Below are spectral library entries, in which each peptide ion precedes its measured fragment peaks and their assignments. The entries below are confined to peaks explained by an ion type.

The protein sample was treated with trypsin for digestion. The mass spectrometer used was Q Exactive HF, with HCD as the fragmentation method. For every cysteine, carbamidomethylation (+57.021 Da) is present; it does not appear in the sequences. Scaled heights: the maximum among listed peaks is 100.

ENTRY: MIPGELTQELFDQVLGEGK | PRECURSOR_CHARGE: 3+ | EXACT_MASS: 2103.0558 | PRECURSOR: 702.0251
m/z | norm. int. | Ion
---: | ---: | ---:
120.08 | 62 | imm. F
129.10 | 19 | y1-H2O
130.09 | 5 | y1-NH3
143.12 | 5 | int(LG-CO)
147.11 | 9 | y1
155.08 | 9 | int(PG)
171.11 | 4 | int(LG)
186.12 | 7 | y2-H2O
187.07 | 5 | int(GE)
197.13 | 5 | int(LT-H2O)
200.14 | 5 | int(QV-CO)
204.13 | 34 | y2
212.10 | 4 | int(TQ-H2O)
215.14 | 7 | int(LT)
217.14 | 100 | a2
228.13 | 5 | int(QV)
230.11 | 5 | int(TQ)
243.13 | 4 | int(EL)
244.09 | 11 | int(DQ)
245.13 | 18 | b2
258.11 | 4 | int(QE)
263.10 | 7 | int(FD)
284.12 | 30 | int(PGE)
315.17 | 6 | y3-H2O
333.18 | 6 | y3
343.16 | 5 | int(DQV)
390.20 | 38 | y4
391.16 | 4 | int(FDQ)
397.21 | 21 | int(IPGE)
498.26 | 8 | int(PGELT)
503.28 | 35 | y5
602.35 | 15 | y6
626.31 | 11 | int(PGELTQ)
713.38 | 9 | y7-NH3
730.41 | 10 | y7
845.44 | 25 | y8
992.50 | 26 | y9
999.48 | 6 | b9
1105.60 | 12 | y10
1234.63 | 5 | y11
Assignment confidence: confident, 99%